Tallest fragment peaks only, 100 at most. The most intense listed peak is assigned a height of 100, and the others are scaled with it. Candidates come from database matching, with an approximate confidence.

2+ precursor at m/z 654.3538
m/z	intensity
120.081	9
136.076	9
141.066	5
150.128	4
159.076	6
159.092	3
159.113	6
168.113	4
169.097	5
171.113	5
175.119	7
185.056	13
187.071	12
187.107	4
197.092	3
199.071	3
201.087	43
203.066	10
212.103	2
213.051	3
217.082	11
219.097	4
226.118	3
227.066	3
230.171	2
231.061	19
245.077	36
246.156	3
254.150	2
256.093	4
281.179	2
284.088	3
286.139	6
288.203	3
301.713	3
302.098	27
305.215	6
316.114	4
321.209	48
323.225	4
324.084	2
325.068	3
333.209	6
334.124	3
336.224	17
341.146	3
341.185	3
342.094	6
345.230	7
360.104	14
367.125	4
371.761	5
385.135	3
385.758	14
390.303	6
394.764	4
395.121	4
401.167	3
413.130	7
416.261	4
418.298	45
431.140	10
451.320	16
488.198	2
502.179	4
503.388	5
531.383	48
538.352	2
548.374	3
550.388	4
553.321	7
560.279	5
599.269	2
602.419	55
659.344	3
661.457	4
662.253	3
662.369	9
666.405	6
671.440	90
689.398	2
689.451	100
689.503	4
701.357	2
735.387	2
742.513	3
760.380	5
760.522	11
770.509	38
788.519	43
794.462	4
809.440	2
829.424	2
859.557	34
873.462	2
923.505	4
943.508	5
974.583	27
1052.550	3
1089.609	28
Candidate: (+304.21)-LIASVADDEA, 0.99
Modified residues: a TMTpro tag on the N-terminus; Elemental formula: C50[13C]7H95N11[15N]2O21; Monoisotopic mass: 1306.6941 Da; Matched intensity: 71%; Bond coverage: 8 of 9; Protein: L-lactate dehydrogenase B chain (Ldhb, P16125); Organism: Mus musculus; Neutral mass: 1306.693 Da; Termini: one end was not made by the enzyme
Fragment matches: 141.066 [internal-AS-H2O], 159.076 [internal-AS], 159.113 [internal-SV-CO], 169.097 [internal-SV-H2O], 171.113 [internal-VA], 187.071 [internal-AD], 187.107 [internal-SV], 201.087 [y2-H2O], 203.066 [internal-DD-CO], 217.082 [internal-DE-CO], 219.097 [y2], 227.066 [internal-DE-H2O], 231.061 [internal-DD], 245.077 [internal-DE], 286.139 [internal-VAD], 302.098 [internal-ADD], 305.215 [whole tag], 316.114 [y3-H2O], 334.124 [y3], 342.094 [internal-DDE-H2O], 360.104 [internal-DDE], 390.303 [a1], 401.167 [internal-VADD], 418.298 [b1], 431.140 [y4-H2O], 502.179 [y5-H2O], 503.388 [a2], 531.383 [b2], 602.419 [b3], 661.457 [a4], 671.440 [b4-H2O], 689.451 [b4], 760.522 [a5], 770.509 [b5-H2O], 788.519 [b5], 859.557 [b6], 974.583 [b7], 1089.609 [b8]

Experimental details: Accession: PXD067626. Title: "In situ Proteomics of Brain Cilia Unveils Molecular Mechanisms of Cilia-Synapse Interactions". Sample species: Mus musculus. Digestion of the proteins employed trypsin. How were the ions fragmented? By HCD.